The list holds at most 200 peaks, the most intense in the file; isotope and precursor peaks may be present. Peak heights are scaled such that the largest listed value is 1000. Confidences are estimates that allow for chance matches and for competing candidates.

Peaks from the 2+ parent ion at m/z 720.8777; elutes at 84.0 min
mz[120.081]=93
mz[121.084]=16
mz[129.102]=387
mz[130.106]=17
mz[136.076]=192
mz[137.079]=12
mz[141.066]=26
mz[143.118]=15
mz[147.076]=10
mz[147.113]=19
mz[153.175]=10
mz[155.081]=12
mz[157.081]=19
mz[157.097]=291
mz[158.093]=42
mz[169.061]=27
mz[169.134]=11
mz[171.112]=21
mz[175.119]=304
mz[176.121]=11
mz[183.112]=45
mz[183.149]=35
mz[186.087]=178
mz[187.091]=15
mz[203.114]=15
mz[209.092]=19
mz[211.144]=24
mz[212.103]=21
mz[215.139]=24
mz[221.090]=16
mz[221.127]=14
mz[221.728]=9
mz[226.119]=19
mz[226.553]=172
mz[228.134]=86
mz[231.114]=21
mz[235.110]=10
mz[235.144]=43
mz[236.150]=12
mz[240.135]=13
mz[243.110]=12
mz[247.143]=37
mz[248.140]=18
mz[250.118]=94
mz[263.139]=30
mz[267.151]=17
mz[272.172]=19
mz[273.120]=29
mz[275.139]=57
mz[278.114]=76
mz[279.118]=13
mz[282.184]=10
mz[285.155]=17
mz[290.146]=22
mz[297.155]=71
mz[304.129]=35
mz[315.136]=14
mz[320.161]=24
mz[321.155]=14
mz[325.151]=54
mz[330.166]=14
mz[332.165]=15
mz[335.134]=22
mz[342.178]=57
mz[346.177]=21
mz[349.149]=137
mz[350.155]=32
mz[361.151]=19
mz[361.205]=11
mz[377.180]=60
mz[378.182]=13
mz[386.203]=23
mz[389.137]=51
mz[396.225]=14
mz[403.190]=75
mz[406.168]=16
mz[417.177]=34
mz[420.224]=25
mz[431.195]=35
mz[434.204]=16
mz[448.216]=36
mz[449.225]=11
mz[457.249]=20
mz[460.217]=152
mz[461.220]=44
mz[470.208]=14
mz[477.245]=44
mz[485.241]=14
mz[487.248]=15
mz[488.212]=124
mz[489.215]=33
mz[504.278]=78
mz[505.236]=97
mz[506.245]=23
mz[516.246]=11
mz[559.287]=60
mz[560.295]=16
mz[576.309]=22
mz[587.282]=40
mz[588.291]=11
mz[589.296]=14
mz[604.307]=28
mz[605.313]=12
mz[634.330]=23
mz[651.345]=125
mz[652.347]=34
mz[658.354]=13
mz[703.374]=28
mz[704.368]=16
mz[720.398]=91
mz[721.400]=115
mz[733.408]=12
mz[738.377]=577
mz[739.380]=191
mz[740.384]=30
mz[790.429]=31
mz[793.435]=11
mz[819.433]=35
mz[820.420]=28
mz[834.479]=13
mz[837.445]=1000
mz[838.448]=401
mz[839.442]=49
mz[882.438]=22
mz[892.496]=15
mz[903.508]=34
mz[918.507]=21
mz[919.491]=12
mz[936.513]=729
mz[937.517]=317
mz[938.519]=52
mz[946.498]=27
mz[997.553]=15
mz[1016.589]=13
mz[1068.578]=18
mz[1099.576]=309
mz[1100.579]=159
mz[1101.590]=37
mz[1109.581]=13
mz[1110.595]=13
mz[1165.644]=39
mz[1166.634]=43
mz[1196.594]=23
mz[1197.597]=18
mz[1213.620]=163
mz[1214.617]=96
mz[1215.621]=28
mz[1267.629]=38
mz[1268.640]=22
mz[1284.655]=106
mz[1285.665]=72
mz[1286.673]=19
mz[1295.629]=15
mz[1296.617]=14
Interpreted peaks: 175.119 [y1], 290.146 [y2], 504.278 [y4], 651.345 [y5], 738.377 [y6], 837.445 [y7], 936.513 [y8], 1099.576 [y9], 1213.620 [y10], 1284.655 [y11], 157.097 [b2], 228.134 [b3], 342.178 [b4], 505.236 [b5], 604.307 [b6], 703.374 [b7], 158.093 [y1-NH3], 273.120 [y2-NH3], 386.203 [y3-NH3], 487.248 [y4-NH3], 819.433 [y7-H2O], 820.420 [y7-NH3], 918.507 [y8-H2O], 919.491 [y8-NH3], 1196.594 [y10-NH3], 1267.629 [y11-NH3], 325.151 [b4-NH3], 488.212 [b5-NH3], 587.282 [b6-NH3], 129.102 [a2], 477.245 [a5], 576.309 [a6], 143.118 [internal VA-CO], 171.112 [internal VA], 186.087 [internal AN], 215.139 [internal TL], 235.110 [internal SF], 235.144 [internal YV-CO], 250.118 [internal NY-CO], 263.139 [internal YV], 278.114 [internal NY], 285.155 [internal VAN], 330.166 [internal TLD], 349.149 [internal ANY], 377.180 [internal NYV], 448.216 [internal VANY], 120.081 [immonium F], 136.076 [immonium Y], 121.084 [immonium F 13C], 130.106 [a2 13C], 137.079 [immonium Y 13C], 176.121 [y1 13C], 187.091 [internal AN 13C], 236.150 [internal YV-CO 13C], 279.118 [internal NY 13C], 350.155 [internal ANY 13C], 378.182 [internal NYV 13C], 489.215 [b5-NH3 13C], 588.291 [b6-NH3 13C], 605.313 [b6 13C], 652.347 [y5 13C], 739.380 [y6 13C], 740.384 [y6 13C2], 838.448 [y7 13C], 937.517 [y8 13C], 938.519 [y8 13C2], 1100.579 [y9 13C], 1101.590 [y9 13C2], 1197.597 [y10-NH3 13C], 1214.617 [y10 13C], 1215.621 [y10 13C2], 1268.640 [y11-NH3 13C], 1285.665 [y11 13C], 1286.673 [y11 13C2]
Leading candidate: GVANYVVSFTLDR
Match confidence: 99%
Lower-ranked matches: none found
Elemental formula: C65H101N17O20
Monoisotopic mass: 1439.7409 Da
Precursor error: -0.0 ppm
Explained intensity: 77%
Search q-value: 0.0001
Organism: Fervidobacterium pennivorans
Observed mass: 1439.741 Da
Order taken from the database: G1-V2, T10-L11

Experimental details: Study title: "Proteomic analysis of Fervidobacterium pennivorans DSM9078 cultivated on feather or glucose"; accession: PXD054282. Sample from Fervidobacterium pennivorans DSM 9078. The sample: strain: DSM 9078; genome: CP003260. Digestion enzyme: trypsin. The mass spectrometer was Orbitrap Exploris 480.